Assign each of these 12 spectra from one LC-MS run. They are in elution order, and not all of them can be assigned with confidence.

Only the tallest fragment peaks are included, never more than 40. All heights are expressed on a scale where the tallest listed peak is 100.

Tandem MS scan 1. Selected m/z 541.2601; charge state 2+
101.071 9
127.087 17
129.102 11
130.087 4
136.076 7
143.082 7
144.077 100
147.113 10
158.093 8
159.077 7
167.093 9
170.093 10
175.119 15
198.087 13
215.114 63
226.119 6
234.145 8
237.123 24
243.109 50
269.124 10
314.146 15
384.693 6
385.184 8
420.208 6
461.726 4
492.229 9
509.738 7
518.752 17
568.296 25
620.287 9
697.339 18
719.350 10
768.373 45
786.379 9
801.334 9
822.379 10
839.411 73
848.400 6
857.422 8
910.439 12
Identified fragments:
imm Q: 101.071
int. AA: 143.082
y1-NH3: 158.093
y1: 175.119
a2: 215.114
b2: 243.109
b3: 314.146
y7++: 384.693
b4: 385.184
y8++: 420.208
y5: 568.296
y6: 697.339
y7: 768.373
y8-NH3: 822.379
y8: 839.411
Candidates:
#1 [Carbamidomethyl]-GQAAEGHQAR (35%)

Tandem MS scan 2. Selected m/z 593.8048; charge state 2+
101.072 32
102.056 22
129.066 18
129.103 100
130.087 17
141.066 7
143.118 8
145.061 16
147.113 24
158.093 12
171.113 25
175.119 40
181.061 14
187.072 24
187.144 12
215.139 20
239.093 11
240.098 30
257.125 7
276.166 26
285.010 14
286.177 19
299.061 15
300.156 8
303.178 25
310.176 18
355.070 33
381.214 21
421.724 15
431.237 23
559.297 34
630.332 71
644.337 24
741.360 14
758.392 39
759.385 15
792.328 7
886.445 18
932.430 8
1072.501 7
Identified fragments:
imm Q: 101.072
imm E: 102.056
a2: 143.118
y1-NH3: 158.093
b2: 171.113
y1: 175.119
b3: 300.156
y2: 303.178
y3: 431.237
y4: 559.297
y5: 630.332
y6-NH3: 741.360
y6: 758.392
y7: 886.445
Candidates:
#1 LGEQQAQQQR with an M+1 precursor (99%)
Matched intensity: 42%
Organism: Chlorella vulgaris

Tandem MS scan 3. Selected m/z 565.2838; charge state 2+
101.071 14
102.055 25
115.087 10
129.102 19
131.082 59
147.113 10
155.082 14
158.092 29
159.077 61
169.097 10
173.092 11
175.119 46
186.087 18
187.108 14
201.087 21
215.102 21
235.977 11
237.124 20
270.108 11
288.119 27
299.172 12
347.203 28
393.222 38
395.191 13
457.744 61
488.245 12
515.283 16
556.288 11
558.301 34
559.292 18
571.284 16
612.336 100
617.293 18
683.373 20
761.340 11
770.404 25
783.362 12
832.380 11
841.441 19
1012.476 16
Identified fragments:
imm E: 102.055
y1-H2O: 129.102
a2: 131.082
y1: 147.113
b2: 159.077
b3-H2O: 270.108
b3: 288.119
int. PPAE: 395.191
y5: 515.283
y6: 612.336
y7: 683.373
y8: 770.404
y9: 841.441
Candidates:
#1 SAEASAPPAEAK with an M+1 precursor (99%)
Matched intensity: 43%
Organism: Chlorella vulgaris

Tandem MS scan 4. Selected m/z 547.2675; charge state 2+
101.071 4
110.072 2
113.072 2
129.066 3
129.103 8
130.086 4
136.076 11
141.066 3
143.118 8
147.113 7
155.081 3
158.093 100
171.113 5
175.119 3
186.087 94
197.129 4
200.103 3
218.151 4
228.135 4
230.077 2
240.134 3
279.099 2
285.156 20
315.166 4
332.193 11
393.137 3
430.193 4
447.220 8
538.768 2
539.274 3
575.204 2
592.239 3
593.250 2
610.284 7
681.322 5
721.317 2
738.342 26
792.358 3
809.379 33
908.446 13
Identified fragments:
int. AG-CO: 101.071
int. AG: 129.066
y1-H2O: 129.103
y1-NH3: 130.086
imm Y: 136.076
int. AV-CO: 143.118
y1: 147.113
a2: 158.093
int. AV: 171.113
b2: 186.087
int. AGA: 200.103
y2: 218.151
int. VAG: 228.135
int. DN: 230.077
int. YD: 279.099
b3: 285.156
y3-NH3: 315.166
y3: 332.193
y4-NH3: 430.193
y4: 447.220
y5: 610.284
y6: 681.322
y7-NH3: 721.317
y7: 738.342
y8-NH3: 792.358
y8: 809.379
y9: 908.446
Candidates:
#1 [Carbamidomethyl]-GAVAGAYDNAK (70%)

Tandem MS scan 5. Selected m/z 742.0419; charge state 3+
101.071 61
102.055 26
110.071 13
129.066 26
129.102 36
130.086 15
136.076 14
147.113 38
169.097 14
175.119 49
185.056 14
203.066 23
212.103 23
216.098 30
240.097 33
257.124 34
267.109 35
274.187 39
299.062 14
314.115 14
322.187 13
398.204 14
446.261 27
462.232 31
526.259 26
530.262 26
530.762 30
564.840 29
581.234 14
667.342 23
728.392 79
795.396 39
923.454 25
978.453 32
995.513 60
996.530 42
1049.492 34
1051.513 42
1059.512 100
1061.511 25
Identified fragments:
imm Q: 101.071
imm E: 102.055
y1-H2O: 129.102
y1-NH3: 130.086
y1: 147.113
y4: 446.261
y10++: 530.262
y10++ isotope: 530.762
b6: 667.342
y7: 728.392
b7: 795.396
b8: 923.454
y10-CH4SO: 995.513
b9: 1051.513
y10: 1059.512
Candidates:
#1 IPAEQQQQQLPSM[Oxidation]PNAPTTK with an M+1 precursor (90%)
Matched intensity: 50%
Organism: Chlorella vulgaris

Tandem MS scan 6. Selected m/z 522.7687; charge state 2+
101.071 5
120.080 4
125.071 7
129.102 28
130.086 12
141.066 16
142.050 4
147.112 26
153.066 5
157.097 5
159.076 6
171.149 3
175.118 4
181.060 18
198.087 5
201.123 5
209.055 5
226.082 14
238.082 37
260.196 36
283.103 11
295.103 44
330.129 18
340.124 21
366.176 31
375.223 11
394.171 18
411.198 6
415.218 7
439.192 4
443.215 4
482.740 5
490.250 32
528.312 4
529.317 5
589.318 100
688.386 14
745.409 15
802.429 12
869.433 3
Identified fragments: -
Candidates: unidentified

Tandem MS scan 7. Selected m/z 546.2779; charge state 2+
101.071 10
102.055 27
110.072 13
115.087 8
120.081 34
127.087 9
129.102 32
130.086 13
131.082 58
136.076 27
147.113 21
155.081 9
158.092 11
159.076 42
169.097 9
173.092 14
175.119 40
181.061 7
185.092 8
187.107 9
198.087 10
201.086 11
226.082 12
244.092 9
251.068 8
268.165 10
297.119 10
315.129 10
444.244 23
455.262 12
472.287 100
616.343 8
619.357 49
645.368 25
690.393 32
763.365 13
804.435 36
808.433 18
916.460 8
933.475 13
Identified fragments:
imm E: 102.055
imm F: 120.081
a2: 131.082
y1-NH3: 158.092
b2: 159.076
int. AE-CO: 173.092
y1: 175.119
int. PS: 185.092
int. AE: 201.086
int. EN-H2O: 226.082
int. EN: 244.092
int. AEN-H2O: 297.119
int. AEN: 315.129
y4-NH3: 455.262
y4: 472.287
y5: 619.357
y6: 690.393
y7: 804.435
y8-NH3: 916.460
y8: 933.475
Candidates:
#1 SAENAFPSLR (99%)
Matched intensity: 66%
Organism: Chlorella vulgaris

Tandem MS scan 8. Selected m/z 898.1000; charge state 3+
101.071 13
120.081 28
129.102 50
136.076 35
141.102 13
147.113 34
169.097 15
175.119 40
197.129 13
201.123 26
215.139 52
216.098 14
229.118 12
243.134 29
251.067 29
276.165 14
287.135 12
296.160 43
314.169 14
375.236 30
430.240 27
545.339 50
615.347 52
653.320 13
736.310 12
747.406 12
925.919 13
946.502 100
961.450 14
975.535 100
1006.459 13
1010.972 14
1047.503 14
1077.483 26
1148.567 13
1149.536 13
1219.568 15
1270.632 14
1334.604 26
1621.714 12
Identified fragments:
imm Q: 101.071
y1: 175.119
a2: 215.139
b2: 243.134
int. ASQ: 287.135
b3-H2O: 296.160
b3: 314.169
y4: 430.240
b7-H2O: 653.320
y19++: 925.919
y20++: 961.450
y9: 1006.459
y21++: 1010.972
y10: 1077.483
y12: 1219.568
y13: 1334.604
Candidates:
#1 ELAASQAVASAATSVDAAAADDM[Oxidation]KPASR with an M+1 precursor (90%)
Matched intensity: 34%
Organism: Chlorella vulgaris

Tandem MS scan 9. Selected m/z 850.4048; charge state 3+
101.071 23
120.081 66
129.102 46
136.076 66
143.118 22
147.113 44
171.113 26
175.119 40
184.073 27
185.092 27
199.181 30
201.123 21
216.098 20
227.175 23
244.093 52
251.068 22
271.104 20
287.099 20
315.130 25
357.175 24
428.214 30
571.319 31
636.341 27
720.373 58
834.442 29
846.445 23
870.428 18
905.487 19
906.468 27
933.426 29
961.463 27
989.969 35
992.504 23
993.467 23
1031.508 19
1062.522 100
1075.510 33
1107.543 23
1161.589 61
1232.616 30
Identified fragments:
imm Q: 101.071
imm F: 120.081
y1: 175.119
y5: 636.341
b9: 870.428
y17++: 933.426
y18++: 989.969
y9: 992.504
y10: 1107.543
Candidates:
#1 GDN[Deamidated]IAVIGEVDDDKDAAVDFSQVR (55%)
#2 GDNIAVIGEVDDDKDAAVDFSQVR with an M+1 precursor (30%)
Either deamidation, or the instrument picked a heavier isotope.
Organism: Chlorella vulgaris

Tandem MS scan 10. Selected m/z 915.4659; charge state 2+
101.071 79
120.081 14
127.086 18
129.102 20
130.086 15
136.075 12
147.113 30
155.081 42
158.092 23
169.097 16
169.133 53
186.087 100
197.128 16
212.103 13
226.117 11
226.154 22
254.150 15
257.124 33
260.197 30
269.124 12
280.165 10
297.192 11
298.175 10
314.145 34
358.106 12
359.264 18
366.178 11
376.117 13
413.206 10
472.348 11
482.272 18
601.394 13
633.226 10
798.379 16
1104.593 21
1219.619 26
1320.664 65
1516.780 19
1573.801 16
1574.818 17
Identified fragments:
y1-H2O: 129.102
y1-NH3: 130.086
y1: 147.113
int. AGG: 186.087
int. GGP: 212.103
int. GPV: 254.150
b4: 257.124
y2: 260.197
int. GGGP: 269.124
int. PVT-H2O: 280.165
int. PVT: 298.175
b5: 314.145
y3: 359.264
int. PVTD: 413.206
y4: 472.348
y5: 601.394
y9: 1104.593
y10: 1219.619
y11: 1320.664
y13: 1516.780
y14: 1573.801
y14 isotope: 1574.818
Candidates:
#1 AAGGGPVTDSTWEELVLK (75%)

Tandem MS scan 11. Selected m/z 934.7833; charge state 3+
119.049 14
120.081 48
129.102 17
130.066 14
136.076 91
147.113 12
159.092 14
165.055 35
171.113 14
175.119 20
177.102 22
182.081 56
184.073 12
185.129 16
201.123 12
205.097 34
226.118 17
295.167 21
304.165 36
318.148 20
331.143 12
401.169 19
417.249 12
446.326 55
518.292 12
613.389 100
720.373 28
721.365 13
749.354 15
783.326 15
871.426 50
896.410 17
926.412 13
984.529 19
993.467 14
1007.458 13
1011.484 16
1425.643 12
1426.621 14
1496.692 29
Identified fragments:
imm F: 120.081
imm Y: 136.076
a2: 177.102
y1: 182.081
b2: 205.097
y2: 295.167
b3: 304.165
int. C[Carbamidomethyl]VA: 331.143
int. PTSD: 401.169
b4: 417.249
b5: 518.292
b9: 1011.484
Candidates:
#1 GFVLTC[Carbamidomethyl]VAYPTSDVTISTHQEEALY with an M+1 precursor (85%)
Matched intensity: 38%
Organism: Chlorella vulgaris

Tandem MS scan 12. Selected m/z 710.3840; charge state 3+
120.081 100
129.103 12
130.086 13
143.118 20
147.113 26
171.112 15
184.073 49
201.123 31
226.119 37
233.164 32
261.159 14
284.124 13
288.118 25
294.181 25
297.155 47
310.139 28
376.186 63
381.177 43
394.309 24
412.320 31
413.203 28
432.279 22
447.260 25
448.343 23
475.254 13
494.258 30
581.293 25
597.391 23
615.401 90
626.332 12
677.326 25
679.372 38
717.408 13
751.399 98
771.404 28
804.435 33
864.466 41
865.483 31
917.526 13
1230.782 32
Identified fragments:
imm F: 120.081
y1-H2O: 129.103
y1-NH3: 130.086
int. LG-CO: 143.118
y1: 147.113
int. LG: 171.112
int. IS: 201.123
int. PQ: 226.119
a2: 233.164
b2: 261.159
int. PDA: 284.124
int. SEA: 288.118
y2: 294.181
int. PQA: 297.155
int. PPD: 310.139
b3: 376.186
int. APPD: 381.177
a4: 447.260
b4: 475.254
y4: 494.258
y5: 581.293
y13++: 679.372
y7: 751.399
b7: 771.404
Candidates:
#1 FLDVPQAPPDAILGISEAFK with an M+1 precursor (99%)
Matched intensity: 62%
Organism: Chlorella vulgaris

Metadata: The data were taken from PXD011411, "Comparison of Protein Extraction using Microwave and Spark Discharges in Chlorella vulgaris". Origin (species): Chlorella vulgaris. Sample conditions: material: whole cells; treatment: spark discharge; extract: pellet; time: directly processed. Proteolytic enzyme: trypsin. MS/MS on Q Exactive, fragmentation by HCD.